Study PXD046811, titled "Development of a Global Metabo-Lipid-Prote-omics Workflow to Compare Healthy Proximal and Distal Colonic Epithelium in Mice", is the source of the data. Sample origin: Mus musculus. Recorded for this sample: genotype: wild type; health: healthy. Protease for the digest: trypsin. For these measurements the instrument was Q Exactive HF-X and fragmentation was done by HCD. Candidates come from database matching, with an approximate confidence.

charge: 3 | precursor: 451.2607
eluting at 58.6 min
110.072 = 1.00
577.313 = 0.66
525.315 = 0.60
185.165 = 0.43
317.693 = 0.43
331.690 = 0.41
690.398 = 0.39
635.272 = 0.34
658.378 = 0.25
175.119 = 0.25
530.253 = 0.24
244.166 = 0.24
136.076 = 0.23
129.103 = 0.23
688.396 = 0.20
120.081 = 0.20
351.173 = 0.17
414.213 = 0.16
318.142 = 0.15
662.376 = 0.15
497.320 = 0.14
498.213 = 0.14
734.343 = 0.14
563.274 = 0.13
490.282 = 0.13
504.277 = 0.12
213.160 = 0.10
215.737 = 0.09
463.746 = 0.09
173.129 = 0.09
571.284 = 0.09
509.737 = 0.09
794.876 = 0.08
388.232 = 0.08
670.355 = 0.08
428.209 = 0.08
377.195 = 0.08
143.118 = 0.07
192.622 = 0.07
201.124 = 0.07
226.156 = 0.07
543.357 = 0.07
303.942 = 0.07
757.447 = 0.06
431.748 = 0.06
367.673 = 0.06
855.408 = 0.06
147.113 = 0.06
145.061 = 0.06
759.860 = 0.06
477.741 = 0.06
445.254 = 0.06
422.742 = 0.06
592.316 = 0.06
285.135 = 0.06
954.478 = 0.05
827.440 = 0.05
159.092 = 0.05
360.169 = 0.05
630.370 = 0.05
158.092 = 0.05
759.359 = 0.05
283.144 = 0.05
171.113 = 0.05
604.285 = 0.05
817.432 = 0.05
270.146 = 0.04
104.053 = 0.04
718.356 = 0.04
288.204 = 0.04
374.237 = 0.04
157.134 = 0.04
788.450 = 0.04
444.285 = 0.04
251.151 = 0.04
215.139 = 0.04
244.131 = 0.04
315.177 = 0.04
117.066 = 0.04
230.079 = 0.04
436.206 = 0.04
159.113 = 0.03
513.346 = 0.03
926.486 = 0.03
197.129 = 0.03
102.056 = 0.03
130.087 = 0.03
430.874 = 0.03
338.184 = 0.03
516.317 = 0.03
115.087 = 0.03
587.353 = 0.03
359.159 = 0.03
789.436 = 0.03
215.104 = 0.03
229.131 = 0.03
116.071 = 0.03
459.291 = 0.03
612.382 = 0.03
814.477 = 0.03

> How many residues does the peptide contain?
Its length is 12 residues.

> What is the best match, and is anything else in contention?
1. GRTPLHLSIMAR, probability 99%

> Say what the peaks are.
| m/z | ion |
|---|---|
| 104.053 | imm. M |
| 110.072 | imm. H |
| 158.092 | b3++ |
| 175.119 | y1 |
| 229.131 | y2-NH3 |
| 315.177 | b3 |
| 331.690 | b6++ |
| 338.184 | HLS internal |
| 360.169 | y3-NH3 |
| 377.195 | y3 |
| 388.232 | b7++ |
| 422.742 | b8-H2O++ |
| 431.748 | b8++ |
| 445.254 | parent-H2O+++ |
| 490.282 | y4 |
| 497.320 | a5 |
| 525.315 | b5 |
| 577.313 | y5 |
| 662.376 | b6 |
| 690.398 | y6 |
| 757.447 | b7-H2O |